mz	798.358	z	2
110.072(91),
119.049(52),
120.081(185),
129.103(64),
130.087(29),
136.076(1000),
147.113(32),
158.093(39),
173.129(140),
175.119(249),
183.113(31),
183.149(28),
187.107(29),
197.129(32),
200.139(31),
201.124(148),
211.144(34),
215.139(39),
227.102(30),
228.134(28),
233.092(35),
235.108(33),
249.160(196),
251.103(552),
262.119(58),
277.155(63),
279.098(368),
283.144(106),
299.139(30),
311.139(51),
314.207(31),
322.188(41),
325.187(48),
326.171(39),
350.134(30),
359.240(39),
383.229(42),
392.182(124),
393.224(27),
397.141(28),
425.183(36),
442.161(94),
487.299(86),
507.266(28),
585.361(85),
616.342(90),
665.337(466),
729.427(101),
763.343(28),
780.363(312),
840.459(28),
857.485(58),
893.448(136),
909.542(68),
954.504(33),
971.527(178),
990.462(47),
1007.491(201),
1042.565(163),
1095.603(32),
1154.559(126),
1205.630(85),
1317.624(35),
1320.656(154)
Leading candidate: DYYFNIDGTNAFR
Confidence: 99%
Could also be: none
Elemental formula: C73H98N18O23 | Monoisotopic mass: 1594.7052 Da | Cleavages seen: 10 of 12 | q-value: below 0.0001 | Precursor neutral mass: 1594.701 Da
Matched peaks: {"immonium F": 120.081, "immonium Y": 136.076, "y1-17": 158.093, "y1": 175.119, "int. NI-28": 200.139, "int. NI": 228.134, "a2": 251.103, "int. FN": 262.119, "b2": 279.098, "int. YF-28": 283.144, "int. YF": 311.139, "y2": 322.188, "y3": 393.224, "int. YFN": 425.183, "b3": 442.161, "y4": 507.266, "y6": 665.337, "y7-17": 763.343, "y7": 780.363, "y8": 893.448, "y9-17": 990.462, "y9": 1007.491, "y10": 1154.559, "y11": 1317.624}

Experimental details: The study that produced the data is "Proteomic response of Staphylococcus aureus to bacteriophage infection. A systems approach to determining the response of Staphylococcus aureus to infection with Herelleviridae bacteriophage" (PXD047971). Sample organism: Staphylococcus aureus. The sample: strain: SA191REV (sequence type 239); material: cells; medium: LB. Protease used: trypsin. Measurements were performed with Q Exactive HF as the instrument.